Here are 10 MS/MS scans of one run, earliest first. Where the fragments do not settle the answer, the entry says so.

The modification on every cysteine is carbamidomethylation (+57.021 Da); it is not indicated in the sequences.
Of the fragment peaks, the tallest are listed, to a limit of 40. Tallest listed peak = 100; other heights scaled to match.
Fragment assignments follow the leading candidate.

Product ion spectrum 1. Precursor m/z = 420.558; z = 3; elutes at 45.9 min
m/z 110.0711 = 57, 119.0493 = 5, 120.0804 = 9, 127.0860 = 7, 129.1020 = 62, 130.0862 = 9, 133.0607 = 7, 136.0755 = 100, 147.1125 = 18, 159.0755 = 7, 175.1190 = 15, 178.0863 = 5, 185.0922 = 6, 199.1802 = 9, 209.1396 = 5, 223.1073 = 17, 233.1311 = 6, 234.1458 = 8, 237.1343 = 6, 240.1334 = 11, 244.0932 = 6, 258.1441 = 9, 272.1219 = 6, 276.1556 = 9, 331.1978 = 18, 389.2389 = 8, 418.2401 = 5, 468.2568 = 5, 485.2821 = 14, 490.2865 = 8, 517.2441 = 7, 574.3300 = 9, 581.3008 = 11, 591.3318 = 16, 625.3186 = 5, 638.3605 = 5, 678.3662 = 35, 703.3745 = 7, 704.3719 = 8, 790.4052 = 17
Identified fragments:
y7 790.4052
y1 175.1190
y4-H2O 485.2821
a2 199.1802
y5 574.3300
y9++ 517.2441
y6 703.3745
Interpretation: ILDQSEAEKAR (confidence 0.90)

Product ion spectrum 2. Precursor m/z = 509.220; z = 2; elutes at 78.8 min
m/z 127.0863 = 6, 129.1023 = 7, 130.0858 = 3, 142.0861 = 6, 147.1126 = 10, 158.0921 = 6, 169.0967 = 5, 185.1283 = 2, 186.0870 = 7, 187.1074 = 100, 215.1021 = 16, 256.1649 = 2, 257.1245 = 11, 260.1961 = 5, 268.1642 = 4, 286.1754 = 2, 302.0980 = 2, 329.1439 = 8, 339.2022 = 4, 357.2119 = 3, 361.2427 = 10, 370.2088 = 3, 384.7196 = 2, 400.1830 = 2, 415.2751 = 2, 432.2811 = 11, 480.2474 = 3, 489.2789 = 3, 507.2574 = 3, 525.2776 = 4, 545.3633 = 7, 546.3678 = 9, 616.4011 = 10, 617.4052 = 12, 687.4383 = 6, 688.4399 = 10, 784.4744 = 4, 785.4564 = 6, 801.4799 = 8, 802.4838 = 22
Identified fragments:
y1 147.1126
y1-H2O 129.1023
y1-NH3 130.0858
y4 480.2474
Interpretation: GSDFMFGEK (confidence 0.90)

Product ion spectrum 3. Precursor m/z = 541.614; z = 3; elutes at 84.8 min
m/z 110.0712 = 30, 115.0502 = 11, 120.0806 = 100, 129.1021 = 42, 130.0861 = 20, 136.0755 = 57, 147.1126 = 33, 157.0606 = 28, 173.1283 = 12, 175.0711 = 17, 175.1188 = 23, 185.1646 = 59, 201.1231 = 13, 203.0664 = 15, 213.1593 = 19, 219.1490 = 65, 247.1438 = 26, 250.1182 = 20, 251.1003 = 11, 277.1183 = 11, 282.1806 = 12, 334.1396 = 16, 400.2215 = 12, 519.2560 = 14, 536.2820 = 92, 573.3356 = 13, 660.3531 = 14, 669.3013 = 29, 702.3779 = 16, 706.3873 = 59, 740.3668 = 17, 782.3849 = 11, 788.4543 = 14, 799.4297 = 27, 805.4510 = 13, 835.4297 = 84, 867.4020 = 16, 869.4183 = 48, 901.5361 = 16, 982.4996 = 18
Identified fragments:
Y immonium 136.0755
y1-H2O 129.1021
y1 147.1126
y1-NH3 130.0861
a2 175.0711
y8 901.5361
y12-NH3++ 702.3779
b2 203.0664
y6 660.3531
y7 788.4543
Interpretation: SDQDYILKEGDLVK (confidence 0.90)
Looks chimeric with: VFEGIPTYR/2 at m/z 541.29, with y1 175.1188, b2 247.1438, y4 536.2820, y6 706.3873, y7 835.4297, y8 982.4996

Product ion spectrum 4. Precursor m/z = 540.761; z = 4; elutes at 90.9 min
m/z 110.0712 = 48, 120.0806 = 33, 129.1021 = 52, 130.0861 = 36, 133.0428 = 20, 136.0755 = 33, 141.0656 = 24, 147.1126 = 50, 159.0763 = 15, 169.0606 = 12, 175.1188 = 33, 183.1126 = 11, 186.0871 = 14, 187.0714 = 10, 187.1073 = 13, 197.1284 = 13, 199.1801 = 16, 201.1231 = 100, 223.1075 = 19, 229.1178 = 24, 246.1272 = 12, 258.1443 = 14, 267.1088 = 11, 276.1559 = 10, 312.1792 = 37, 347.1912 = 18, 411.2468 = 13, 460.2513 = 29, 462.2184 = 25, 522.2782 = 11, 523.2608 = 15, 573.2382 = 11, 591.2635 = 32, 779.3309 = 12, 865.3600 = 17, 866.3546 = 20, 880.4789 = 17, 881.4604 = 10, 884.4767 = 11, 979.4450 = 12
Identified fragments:
y1-H2O 129.1021
y1 147.1126
y1-NH3 130.0861
y5 591.2635
y4 462.2184
y3 347.1912
y2-H2O 258.1443
b2 186.0871
b2-NH3 169.0606
y2 276.1559
Interpretation: ANEEELKRLDEELEDAEK (confidence 0.90)

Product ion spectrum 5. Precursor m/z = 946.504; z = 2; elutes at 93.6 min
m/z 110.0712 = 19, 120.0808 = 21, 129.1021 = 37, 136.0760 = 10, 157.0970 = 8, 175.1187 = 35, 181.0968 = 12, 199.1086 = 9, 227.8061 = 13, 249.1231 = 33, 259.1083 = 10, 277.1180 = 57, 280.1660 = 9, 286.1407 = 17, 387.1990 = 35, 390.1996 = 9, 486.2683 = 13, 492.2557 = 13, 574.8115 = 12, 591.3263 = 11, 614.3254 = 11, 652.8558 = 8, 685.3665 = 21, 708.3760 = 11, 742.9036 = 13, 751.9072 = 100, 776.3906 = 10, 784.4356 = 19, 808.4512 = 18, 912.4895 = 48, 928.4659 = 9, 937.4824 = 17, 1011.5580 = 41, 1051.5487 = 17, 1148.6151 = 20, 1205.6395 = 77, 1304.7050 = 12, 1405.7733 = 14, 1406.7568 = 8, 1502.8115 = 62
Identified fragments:
y14++ 751.9072
y11 1205.6395
y14 1502.8115
b2 277.1180
y8 912.4895
y9 1011.5580
int(VG-CO) 129.1021
y1 175.1187
y3 387.1990
a2 249.1231
F immonium 120.0808
y6 685.3665
y10 1148.6151
y7 784.4356
H immonium 110.0712
y15++ 808.4512
int(PTVGH) 492.2557
y14-H2O++ 742.9036
y4 486.2683
y12 1304.7050
int(PT-H2O) 181.0968
y10++ 574.8115
int(PTVGHV) 591.3263
y5 614.3254
b2-H2O 259.1083
int(PT) 199.1086
b3 390.1996
int(VG) 157.0970
y12++ 652.8558
Interpretation: EFLPTVGHVQVAQVPDR (confidence 0.99)

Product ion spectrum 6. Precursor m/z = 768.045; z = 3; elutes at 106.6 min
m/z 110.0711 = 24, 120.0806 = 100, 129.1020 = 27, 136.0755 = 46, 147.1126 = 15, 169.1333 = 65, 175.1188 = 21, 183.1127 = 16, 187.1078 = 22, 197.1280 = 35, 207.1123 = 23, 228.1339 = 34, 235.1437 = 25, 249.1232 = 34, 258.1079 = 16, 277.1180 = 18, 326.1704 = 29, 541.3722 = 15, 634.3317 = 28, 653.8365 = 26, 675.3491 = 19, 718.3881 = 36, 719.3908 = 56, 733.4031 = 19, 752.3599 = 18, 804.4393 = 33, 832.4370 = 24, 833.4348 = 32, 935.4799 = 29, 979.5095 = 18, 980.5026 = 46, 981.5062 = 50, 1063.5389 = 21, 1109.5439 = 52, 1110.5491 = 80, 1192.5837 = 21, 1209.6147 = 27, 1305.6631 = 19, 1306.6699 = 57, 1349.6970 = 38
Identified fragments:
F immonium 120.0806
y11 1349.6970
a2 249.1232
y1-H2O 129.1020
H immonium 110.0711
y14++ 832.4370
y11++ 675.3491
b2 277.1180
y1 147.1126
Interpretation: FEGTGFSNIPQLIDHHFNTK (confidence 0.60)

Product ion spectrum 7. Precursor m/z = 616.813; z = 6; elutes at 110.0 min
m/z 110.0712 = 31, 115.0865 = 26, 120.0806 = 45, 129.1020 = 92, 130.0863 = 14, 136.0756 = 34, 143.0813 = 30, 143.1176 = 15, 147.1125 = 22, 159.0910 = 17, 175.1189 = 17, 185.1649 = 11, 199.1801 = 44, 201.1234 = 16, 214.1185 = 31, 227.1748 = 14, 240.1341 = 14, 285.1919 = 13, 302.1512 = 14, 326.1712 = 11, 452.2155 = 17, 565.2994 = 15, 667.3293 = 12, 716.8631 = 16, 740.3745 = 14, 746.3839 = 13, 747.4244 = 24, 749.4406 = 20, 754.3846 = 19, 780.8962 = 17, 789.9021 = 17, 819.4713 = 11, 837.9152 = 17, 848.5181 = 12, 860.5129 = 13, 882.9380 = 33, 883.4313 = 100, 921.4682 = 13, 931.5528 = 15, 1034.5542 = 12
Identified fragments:
y1-H2O 129.1020
F immonium 120.0806
b3 214.1185
H immonium 110.0712
b2 143.0813
a2 115.0865
y1 147.1125
y13++ 754.3846
y14-H2O++ 780.8962
y4 452.2155
y14++ 789.9021
y5 565.2994
y1-NH3 130.0863
y8 921.4682
y9 1034.5542
int(PVE) 326.1712
Interpretation: AAAVPVEFKEHHLSEVQNMASEEKLEQVLSSMK (confidence 0.90)

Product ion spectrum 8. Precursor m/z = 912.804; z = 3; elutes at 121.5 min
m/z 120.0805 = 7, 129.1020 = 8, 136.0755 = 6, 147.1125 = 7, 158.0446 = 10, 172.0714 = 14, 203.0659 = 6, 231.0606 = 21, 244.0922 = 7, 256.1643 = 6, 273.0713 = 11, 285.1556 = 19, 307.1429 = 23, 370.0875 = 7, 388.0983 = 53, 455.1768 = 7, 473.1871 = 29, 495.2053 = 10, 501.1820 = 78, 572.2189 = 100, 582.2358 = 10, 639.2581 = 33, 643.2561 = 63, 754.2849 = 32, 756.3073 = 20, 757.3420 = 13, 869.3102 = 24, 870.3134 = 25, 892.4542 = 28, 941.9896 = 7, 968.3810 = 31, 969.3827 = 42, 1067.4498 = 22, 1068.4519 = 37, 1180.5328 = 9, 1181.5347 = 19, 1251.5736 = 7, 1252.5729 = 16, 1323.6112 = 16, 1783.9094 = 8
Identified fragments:
y16++ 892.4542
b3 285.1556
b2 172.0714
y16 1783.9094
y1-H2O 129.1020
F immonium 120.0805
y17++ 941.9896
y1 147.1125
Y immonium 136.0755
Interpretation: NGIVNENIVPEGYDFVFRPISASAK (confidence 0.60)

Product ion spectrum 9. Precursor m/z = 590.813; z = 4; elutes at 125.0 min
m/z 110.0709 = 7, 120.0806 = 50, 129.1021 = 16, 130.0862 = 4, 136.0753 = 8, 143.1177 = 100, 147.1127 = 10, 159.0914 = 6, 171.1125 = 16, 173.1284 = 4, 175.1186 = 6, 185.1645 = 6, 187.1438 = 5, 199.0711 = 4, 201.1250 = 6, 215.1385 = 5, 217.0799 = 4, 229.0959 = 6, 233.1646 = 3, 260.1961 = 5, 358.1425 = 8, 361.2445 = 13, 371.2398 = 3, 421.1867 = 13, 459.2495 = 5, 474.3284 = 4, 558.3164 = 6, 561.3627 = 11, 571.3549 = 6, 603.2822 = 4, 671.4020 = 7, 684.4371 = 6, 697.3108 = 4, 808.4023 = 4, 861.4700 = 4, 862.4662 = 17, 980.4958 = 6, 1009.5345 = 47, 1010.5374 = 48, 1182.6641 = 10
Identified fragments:
F immonium 120.0806
y10 1182.6641
y5 671.4020
H immonium 110.0709
y4 558.3164
y1 175.1186
y3 459.2495
a2 217.0799
Interpretation: EDIVDTMVFKPSDVLLVHFR (confidence 0.90)

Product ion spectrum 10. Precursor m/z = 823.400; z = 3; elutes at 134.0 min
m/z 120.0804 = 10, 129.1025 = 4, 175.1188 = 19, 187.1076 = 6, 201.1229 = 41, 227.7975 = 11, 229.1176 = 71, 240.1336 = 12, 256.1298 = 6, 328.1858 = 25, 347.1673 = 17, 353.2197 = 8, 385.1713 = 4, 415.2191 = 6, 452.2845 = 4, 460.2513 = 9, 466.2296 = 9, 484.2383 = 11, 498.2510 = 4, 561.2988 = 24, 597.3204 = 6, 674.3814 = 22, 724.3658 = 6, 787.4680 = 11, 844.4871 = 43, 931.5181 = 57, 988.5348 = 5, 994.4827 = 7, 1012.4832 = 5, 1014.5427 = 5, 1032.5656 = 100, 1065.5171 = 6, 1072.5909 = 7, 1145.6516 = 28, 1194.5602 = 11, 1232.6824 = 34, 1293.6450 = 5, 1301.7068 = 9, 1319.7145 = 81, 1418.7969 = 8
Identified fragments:
y1 175.1188
F immonium 120.0804
y8-H2O 994.4827
y17-H2O++ 988.5348
y8 1012.4832
Interpretation: [Acetyl]-MGEDELALLNQSINEFGDKFR (confidence 0.60); or VSFVNLNDQSGNGDRLCFNVGR (confidence 0.10)
More than one sequence is compatible with the scan.
Looks chimeric with: DLVSSLTSGLLTIGDR/2 at m/z 823.95, with b2 229.1176, b3 328.1858, y3 347.1673, b4 415.2191, y4 460.2513, y5 561.2988, y6 674.3814, y7 787.4680, y8 844.4871, y9 931.5181, y10 1032.5656, y11 1145.6516, y12 1232.6824, y13 1319.7145

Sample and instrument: The material is from Mus musculus. FASP digestion (TCEP reduction, iodoacetamide alkylation, trypsin/LysC), C18 StageTip desalting; nanoLC on 50 cm C18 column, 150 min gradient, Orbitrap Exploris 480, data-dependent HCD acquisition, label-free quantification. Proteins were subjected to digestion with trypsin. For these measurements the instrument was Orbitrap Exploris 480 and fragmentation was done by HCD.